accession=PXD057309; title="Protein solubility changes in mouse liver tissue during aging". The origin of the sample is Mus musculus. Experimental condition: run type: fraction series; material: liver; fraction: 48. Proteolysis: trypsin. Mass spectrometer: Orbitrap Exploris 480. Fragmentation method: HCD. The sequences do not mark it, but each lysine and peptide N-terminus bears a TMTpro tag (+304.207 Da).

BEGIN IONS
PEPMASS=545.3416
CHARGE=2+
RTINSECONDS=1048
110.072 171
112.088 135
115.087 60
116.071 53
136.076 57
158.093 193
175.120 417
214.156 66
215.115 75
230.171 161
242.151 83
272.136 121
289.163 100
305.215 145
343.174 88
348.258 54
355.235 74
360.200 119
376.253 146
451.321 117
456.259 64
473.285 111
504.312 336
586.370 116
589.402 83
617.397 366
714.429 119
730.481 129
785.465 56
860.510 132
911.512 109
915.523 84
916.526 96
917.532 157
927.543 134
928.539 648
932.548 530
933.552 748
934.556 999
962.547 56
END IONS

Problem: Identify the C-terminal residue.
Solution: Residue: arginine (R).

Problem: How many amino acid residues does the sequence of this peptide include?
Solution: 8 residues in total.

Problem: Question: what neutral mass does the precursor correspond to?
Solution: Computed: 1088.669 Da. Method: (m/z − 1.00728) × 2.

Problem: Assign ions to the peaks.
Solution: {"immonium R-NH3": 112.088, "y1-NH3": 158.093, "y1": 175.120, "y2-NH3": 215.115, "int LAG": 242.151, "y3-NH3": 272.136, "y3": 289.163, "tag ion": 305.215, "y4-NH3": 343.174, "a1": 348.258, "int QIL": 355.235, "y4": 360.200, "b1": 376.253, "y5-NH3": 456.259, "y5": 473.285, "b2": 504.312, "y6": 586.370, "a3": 589.402, "b3": 617.397, "y7": 714.429, "b4": 730.481}

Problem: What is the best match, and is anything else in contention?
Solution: AQILAGGR [high]

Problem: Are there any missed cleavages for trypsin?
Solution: No, none.

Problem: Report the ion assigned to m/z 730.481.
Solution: m/z 730.481 is identified as b4, representing the first 4 residues (AQIL), charge 1+.

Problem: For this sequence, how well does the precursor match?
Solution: +5.5 ppm, based on a calculated m/z of 545.3386.

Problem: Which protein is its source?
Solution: Succinate--CoA ligase [GDP-forming] subunit beta, mitochondrial (Suclg2, Q9Z2I8), residues 85 to 92.